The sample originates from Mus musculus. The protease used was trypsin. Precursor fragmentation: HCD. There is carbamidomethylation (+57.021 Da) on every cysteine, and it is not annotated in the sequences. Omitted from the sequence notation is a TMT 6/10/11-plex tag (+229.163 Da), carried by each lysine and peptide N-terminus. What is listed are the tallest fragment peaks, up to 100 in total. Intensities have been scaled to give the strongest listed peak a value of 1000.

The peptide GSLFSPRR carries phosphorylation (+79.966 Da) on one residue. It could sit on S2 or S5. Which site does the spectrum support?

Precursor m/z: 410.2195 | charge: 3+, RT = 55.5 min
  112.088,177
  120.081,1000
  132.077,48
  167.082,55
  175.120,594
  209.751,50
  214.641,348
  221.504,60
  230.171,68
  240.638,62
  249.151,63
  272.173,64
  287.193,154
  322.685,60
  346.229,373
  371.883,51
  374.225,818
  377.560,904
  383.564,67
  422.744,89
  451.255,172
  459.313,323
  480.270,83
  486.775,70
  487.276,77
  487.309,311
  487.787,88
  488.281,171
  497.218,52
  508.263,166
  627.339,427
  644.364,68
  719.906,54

Putting the modification on S5 matches b2 at 374.225 and b3 at 487.309; putting it on S2 does not. It sits on S5: GSLFS(ph)PRR.

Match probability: 99%
Peak identities:
112.088: imm. R-NH3
120.081: imm. F
175.120: y1
214.641: y3++
230.171: intact tag
249.151: y4-H3PO4++
287.193: b1
322.685: y5-H3PO4++
346.229: a2
374.225: b2
377.560: precursor-H3PO4+++
422.744: y7-H3PO4++
459.313: a3
487.309: b3
644.364: y5-H3PO4